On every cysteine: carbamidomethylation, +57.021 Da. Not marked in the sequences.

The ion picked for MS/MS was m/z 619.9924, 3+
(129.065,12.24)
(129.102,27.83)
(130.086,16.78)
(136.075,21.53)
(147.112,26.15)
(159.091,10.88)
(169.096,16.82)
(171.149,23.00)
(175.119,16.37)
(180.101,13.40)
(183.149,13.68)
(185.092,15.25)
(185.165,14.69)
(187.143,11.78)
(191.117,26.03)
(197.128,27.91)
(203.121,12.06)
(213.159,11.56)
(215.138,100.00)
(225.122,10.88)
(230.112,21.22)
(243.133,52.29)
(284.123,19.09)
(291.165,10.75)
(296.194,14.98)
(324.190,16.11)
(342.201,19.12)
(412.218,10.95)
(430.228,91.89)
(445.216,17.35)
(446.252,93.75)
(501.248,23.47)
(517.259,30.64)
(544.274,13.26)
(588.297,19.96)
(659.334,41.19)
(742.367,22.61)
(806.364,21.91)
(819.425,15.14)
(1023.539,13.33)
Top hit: EIVLTQSPALM[+15.9949]AASPGEK
Confidence: near certain
PTMs: oxidation on M11
Calculated mass: 1856.9554 Da
Intensity explained: 63%
Backbone bonds with an ion: 9 of 17
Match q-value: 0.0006
Observed mass: 1856.955 Da
Peaks accounted for:
y1-H2O 129.102
y1-NH3 130.086
y1 147.112
PA internal 169.096
SP internal 185.092
IV-CO internal 185.165
IV internal 213.159
a2 215.138
b2-H2O 225.122
TQ internal 230.112
b2 243.133
PGE internal 284.123
b3-H2O 324.190
b3 342.201
y4-H2O 412.218
y4 430.228
y5 517.259
y11++ 544.274
y6 588.297
y7 659.334
y8-CH4SO 742.367
y8 806.364
y11-CH4SO 1023.539

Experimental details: Enzymatic digestion was performed using trypsin. Spectra from Q Exactive, fragmentation method HCD.